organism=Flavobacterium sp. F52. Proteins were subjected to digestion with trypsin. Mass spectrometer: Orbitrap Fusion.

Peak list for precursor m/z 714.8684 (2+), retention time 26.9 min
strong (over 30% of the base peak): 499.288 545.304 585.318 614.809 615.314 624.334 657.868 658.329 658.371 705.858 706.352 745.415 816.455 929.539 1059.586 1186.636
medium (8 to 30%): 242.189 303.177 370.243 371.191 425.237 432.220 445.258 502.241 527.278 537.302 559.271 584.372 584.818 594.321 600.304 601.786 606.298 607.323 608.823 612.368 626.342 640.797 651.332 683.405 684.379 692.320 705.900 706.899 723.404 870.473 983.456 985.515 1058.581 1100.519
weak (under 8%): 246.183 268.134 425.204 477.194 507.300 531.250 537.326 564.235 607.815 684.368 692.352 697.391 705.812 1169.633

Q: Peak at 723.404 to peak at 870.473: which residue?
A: Spacing 147.069 -> phenylalanine (F), residue mass 147.068.

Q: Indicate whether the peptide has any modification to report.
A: No, nothing to report.

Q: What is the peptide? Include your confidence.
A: ISKDDFVSQYVK
How sure: 99%

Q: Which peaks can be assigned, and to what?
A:
* 246.18 = y2
* 477.19 = int(DDFV)
* 502.24 = b9-NH3++
* 537.30 = y4
* 559.27 = b5
* 606.30 = y10-NH3++
* 614.81 = y10++
* 615.31 = y10++ iso1
* 624.33 = y5
* 658.33 = y11++
* 705.86 = prec-H2O++
* 723.40 = y6
* 870.47 = y7
* 1100.52 = y9
Further peaks fit a co-eluting peptide: IKQEIASIIEQR, charge 2, m/z 714.41; its peaks: y2 303.18, b3 370.24, y3 432.22, b4 499.29, y4 545.30, b5 612.37, b6 683.41, y6 745.42, y7 816.46, y8 929.54, y9 1058.58, y10 1186.64